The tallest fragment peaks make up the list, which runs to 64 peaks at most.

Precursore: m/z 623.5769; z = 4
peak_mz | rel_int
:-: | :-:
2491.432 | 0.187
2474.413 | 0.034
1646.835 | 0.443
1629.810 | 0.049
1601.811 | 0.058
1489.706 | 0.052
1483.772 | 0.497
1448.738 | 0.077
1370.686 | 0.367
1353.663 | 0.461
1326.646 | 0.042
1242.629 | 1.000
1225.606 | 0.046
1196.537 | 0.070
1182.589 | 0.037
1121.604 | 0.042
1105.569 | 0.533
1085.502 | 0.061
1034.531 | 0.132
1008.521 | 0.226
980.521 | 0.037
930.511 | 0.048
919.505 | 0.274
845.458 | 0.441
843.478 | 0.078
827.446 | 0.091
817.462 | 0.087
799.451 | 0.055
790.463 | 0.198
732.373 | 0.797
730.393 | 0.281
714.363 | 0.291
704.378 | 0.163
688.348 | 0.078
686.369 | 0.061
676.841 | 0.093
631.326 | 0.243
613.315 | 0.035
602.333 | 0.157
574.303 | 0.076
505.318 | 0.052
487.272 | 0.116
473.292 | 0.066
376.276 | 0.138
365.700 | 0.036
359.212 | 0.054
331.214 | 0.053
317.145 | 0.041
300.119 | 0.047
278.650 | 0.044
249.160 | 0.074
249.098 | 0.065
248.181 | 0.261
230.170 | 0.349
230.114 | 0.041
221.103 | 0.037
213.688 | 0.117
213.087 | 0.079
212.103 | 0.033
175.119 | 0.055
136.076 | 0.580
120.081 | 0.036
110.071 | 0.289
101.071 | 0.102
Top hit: (tmt)-EQSGTIYLQHADEEREK(tmt)
How sure: 99%
Modified residues: a TMT 6/10/11-plex tag on the N-terminus and a TMT 6/10/11-plex tag on K17; Molecular formula: C101[13C]8H173N27[15N]2O37; Error: +1.1 ppm; Explained intensity: 78%; Bond coverage: 16 of 16; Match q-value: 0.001; Species: Homo sapiens
Assignments: 101.071 imm(Q), 110.071 imm(H), 136.076 imm(Y), 230.170 whole tag, 331.214 y3²⁺, 359.212 b1, 376.276 y1, 487.272 b2, 505.318 y2, 574.303 b3, 613.315 b4-H2O, 631.326 b4, 676.841 y9-H2O²⁺, 704.378 a5, 714.363 b5-H2O, 732.373 b5, 790.463 y4, 817.462 a6, 827.446 b6-H2O, 845.458 b6, 919.505 y5, 980.521 a7, 1008.521 b7, 1034.531 y6, 1105.569 y7, 1121.604 b8, 1225.606 y8-NH3, 1242.629 y8, 1353.663 y9-NH3, 1370.686 y9, 1483.772 y10, 1629.810 y11-NH3, 1646.835 y11

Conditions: Sample source (organism): Homo sapiens. Conditions of this sample: material: esophageal biopsy; multiplexed: Barrett's esophagus, paired adjacent normal and non-Barrett's control biopsies. Protease: trypsin. Instrument of acquisition: Q Exactive HF-X. These are deconvoluted peaks, so an ion of higher charge, the precursor included, can appear at its 1+ m/z.